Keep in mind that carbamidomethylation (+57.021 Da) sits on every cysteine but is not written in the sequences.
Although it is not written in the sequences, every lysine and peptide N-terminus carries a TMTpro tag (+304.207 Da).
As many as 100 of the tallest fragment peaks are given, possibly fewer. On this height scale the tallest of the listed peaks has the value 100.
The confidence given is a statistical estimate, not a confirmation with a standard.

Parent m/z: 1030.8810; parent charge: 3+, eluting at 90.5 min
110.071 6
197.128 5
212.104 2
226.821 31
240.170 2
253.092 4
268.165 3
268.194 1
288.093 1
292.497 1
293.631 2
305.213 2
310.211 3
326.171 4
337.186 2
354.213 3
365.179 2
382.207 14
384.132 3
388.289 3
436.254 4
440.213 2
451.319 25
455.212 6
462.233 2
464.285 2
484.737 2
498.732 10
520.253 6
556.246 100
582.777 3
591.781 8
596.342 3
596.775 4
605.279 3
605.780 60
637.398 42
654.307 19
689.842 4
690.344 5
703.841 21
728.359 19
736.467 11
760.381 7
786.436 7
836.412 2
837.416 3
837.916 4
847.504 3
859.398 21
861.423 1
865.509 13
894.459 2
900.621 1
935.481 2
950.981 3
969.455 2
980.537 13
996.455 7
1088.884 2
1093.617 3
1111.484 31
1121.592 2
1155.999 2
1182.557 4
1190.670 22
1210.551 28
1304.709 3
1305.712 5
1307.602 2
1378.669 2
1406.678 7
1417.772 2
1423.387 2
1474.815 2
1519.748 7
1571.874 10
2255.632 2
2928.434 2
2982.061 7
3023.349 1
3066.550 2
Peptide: MYEMHDVPVLPGLNPLDEVWK
Confidence in the match: very strong
Error: -0.1 ppm; Intensity explained: 83%; Species: Bdellovibrio bacteriovorus; Residues the ladder does not order: Y2-E3
Fragment annotation: 110.07 (H immonium), 197.13 (internal VP), 212.10 (internal NP), 253.09 (internal HD), 268.17 (internal LPG), 305.21 (whole tag), 310.21 (internal PVL), 326.17 (internal PLD), 382.21 (internal PGLN), 384.13 (internal MHD), 436.25 (b1), 440.21 (internal NPLD), 451.32 (y1), 455.21 (internal PLDE), 464.29 (internal PVLPG), 498.73 (b5(2+)), 556.25 (b6(2+)), 596.78 (b7-18(2+)), 605.78 (b7(2+)), 637.40 (y2), 654.31 (b8(2+)), 703.84 (b9(2+)), 728.36 (b3), 736.47 (y3), 760.38 (b10(2+)), 786.44 (y11(2+)), 837.42 (b12(2+)), 837.92 (b12(2+) iso1), 847.50 (y4-18), 859.40 (b4), 865.51 (y4), 950.98 (b14(2+)), 980.54 (y5), 996.46 (b5), 1093.62 (y6), 1111.48 (b6), 1182.56 (a7), 1190.67 (y7), 1210.55 (b7), 1304.71 (y8), 1305.71 (y8 iso1), 1307.60 (b8), 1378.67 (a9), 1406.68 (b9), 1474.82 (y10), 1519.75 (b10), 1571.87 (y11)

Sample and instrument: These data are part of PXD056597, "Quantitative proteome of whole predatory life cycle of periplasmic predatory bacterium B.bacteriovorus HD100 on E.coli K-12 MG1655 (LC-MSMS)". The sample analysed here came from Bdellovibrio bacteriovorus HD100. Sample conditions: strain: HD100 and K-12 MG1655; material: cell pellet; genotype: wild type; medium: Ca/HEPES buffer. Enzymatic digestion was performed using trypsin. Acquisition instrument: Orbitrap Fusion Lumos.